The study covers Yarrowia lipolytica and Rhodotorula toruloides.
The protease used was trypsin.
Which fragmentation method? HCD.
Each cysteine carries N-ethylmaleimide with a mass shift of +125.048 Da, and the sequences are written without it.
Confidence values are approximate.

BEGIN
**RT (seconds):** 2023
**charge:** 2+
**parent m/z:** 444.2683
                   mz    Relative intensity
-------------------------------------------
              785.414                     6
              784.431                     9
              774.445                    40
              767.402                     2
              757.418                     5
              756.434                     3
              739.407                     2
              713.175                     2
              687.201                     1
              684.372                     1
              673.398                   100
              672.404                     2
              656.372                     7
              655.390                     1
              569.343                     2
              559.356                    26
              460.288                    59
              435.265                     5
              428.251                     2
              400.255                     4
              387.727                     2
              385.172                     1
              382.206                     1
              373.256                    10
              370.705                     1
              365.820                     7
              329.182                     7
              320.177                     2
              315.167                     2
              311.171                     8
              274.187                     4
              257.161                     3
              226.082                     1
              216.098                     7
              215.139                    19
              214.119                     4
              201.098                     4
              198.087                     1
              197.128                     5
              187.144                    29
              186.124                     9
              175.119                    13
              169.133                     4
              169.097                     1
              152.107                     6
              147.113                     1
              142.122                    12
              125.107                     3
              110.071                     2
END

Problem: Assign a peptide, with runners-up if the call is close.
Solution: LTNVSVVR (confidence 99%)

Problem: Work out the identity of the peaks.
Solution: 175.119 -> y1, 274.187 -> y2, 373.256 -> y3, 460.288 -> y4, 559.356 -> y5, 673.398 -> y6, 774.445 -> y7, 387.727 -> y7²⁺, 215.139 -> b2, 329.182 -> b3, 428.251 -> b4, 257.161 -> y2-NH3, 655.390 -> y6-H2O, 656.372 -> y6-NH3, 756.434 -> y7-H2O, 757.418 -> y7-NH3, 197.128 -> b2-H2O, 311.171 -> b3-H2O, 187.144 -> a2, 400.255 -> a4, 435.265 -> parent-H2O²⁺, 186.124 -> int NV-CO, 198.087 -> int TN-H2O, 214.119 -> int NV, 216.098 -> int TN, 315.167 -> int TNV

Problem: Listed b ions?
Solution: b2, b3 and b4.

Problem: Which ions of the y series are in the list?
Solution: y1, y2, y3, y4, y5, y6 and y7.

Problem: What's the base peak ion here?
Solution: The ion y6 gives the peak at m/z 673.398; it corresponds to the last 6 residues (NVSVVR), charge 1+.

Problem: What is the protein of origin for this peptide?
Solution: RHTO0S10e05688g1_1 (RHTO0S_10e05688g, A0A061B6Z9, Rhodotorula toruloides), residues 13 to 20 (not unique: other genes encoding it, 2).